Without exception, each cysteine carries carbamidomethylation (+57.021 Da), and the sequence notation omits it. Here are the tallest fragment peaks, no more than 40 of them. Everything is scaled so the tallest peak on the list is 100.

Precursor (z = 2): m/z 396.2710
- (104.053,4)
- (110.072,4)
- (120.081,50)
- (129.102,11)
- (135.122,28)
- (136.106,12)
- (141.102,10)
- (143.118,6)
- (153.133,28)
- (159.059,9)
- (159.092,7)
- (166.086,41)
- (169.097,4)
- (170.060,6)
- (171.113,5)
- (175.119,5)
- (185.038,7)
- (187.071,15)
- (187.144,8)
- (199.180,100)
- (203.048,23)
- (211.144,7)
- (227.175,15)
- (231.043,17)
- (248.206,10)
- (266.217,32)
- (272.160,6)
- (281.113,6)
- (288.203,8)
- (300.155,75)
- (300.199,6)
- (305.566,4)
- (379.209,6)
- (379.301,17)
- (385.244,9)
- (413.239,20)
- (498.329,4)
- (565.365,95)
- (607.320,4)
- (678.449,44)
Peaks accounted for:
m/z 153.133: y1 +K[+6.0201]
m/z 266.217: y2 +L
m/z 379.301: y3 +L
m/z 565.365: y5 +GE
m/z 678.449: y6 +I
m/z 227.175: b2 +II
m/z 413.239: b4 +GE
m/z 135.122: y1-18
m/z 136.106: y1-17
m/z 248.206: y2-18
m/z 199.180: a2
m/z 385.244: a4
m/z 143.118: int IG-28
m/z 171.113: int IG
m/z 187.071: int GE
m/z 300.155: int IGE
Candidate: IIGELLK[+6.0201]
Chance of being right: 0.65
Could also be: LLGELLK[+6.0201] (confidence 0.30)
Mass alone cannot separate the I and L versions.
Measured neutral mass: 790.527 Da

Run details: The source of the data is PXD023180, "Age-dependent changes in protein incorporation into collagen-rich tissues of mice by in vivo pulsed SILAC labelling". The sample was obtained from Mus musculus. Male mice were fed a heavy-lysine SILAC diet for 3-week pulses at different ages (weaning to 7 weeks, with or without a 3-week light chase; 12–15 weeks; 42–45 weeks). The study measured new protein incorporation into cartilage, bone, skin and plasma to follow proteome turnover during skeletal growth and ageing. Bone/cartilage: DTT/IAA, 4 M GuHCl, trypsin; plasma and cryomilled skin: urea/SDS extraction, methanol/chloroform precipitation, trypsin; C18 SPE. Nano-LC (50 cm EASY-Spray, 60 min gradient) on Orbitrap Fusion Lumos or Q Exactive HF. Recorded for this sample: treatment: pulsed SILAC heavy lysine diet. Proteins were digested with trypsin. Fragmented by HCD.